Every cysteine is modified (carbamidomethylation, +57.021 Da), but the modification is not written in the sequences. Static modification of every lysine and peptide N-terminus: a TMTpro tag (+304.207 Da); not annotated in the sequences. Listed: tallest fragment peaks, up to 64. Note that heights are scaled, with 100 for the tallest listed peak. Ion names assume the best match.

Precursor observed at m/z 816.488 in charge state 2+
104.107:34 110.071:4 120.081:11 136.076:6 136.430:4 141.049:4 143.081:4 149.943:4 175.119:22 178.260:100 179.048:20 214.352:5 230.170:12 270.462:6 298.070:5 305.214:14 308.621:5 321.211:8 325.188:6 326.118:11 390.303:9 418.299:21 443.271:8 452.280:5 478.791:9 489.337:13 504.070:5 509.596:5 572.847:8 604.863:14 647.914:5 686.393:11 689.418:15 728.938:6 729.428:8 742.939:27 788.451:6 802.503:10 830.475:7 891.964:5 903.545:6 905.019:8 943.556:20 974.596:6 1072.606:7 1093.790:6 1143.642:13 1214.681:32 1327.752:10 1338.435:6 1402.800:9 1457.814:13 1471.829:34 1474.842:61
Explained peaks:
175.12,y1
729.43,y7
830.48,y8
943.56,y9
1072.61,y10
1143.64,y11
1214.68,y12
418.30,b1
489.34,b2
689.42,b4
802.50,b5
903.55,b6
974.60,b7
390.30,a1
305.21,intact tag
Leading candidate: LAAELTALGALER
Confidence in the match: high, 99%
Modified residues: only the fixed ones | Formula: C66[13C]7H127N17[15N]2O22 | Share of listed intensity explained: 29% | Backbone bonds with an ion: 8 of 12 | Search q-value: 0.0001 | From protein: Family with sequence similarity 98, member C (Fam98c, E9PYD1) | Position in protein: 38-50 | Species: Mus musculus | Precursor neutral mass: 1630.961 Da | Residues whose order the peaks leave open: L8-E12

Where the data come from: Source species: Mus musculus. Experimental condition: material: heart. The digesting enzyme was trypsin. Fragmentation: HCD; instrument: Orbitrap Fusion Lumos.